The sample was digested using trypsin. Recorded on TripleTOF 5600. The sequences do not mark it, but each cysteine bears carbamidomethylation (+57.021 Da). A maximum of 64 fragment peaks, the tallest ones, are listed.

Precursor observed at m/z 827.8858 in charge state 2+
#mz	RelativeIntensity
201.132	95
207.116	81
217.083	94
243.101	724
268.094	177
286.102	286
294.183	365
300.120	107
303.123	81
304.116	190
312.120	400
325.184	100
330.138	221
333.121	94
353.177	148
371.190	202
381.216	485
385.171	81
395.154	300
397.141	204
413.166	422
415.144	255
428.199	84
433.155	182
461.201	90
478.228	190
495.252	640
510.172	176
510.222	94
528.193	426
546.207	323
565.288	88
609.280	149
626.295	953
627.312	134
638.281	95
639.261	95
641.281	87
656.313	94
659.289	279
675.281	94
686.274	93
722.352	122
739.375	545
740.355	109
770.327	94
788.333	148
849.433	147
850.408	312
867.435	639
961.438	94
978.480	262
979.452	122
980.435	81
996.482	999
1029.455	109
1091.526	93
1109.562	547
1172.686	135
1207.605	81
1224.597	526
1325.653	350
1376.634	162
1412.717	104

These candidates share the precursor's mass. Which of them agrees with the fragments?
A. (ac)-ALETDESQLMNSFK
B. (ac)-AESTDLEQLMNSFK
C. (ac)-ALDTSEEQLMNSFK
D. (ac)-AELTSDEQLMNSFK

(ac)-AESTDLEQLMNSFK, choice B. The matched b and y ions number 8 for A, 15 for B, 10 for C and 11 for D.

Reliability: very strong, 99%
Peak annotations:
  996.482 y8
  626.295 y5
  243.101 b2
  495.252 y4
  867.435 y7
  1109.562 y9
  739.375 y6
  1224.597 y10
  381.216 y3
  528.193 b5-H2O
  413.166 b4-H2O
  312.120 b3-H2O
  294.183 y2
  1325.653 y11
  546.207 b5
  850.408 y7-NH3
  286.102 int(STD-H2O)
  659.289 b6
  978.480 y8-H2O
  371.190 int(LEQ)
  478.228 y4-NH3
  304.116 int(STD)
  433.155 int(ESTD)
  609.280 y5-NH3
  788.333 b7
  849.433 y7-H2O
  722.352 y6-NH3
  979.452 y8-NH3
  1029.455 b9
  217.083 int(ES)
  333.121 int(MNS)
  770.327 b7-H2O
  641.281 b6-H2O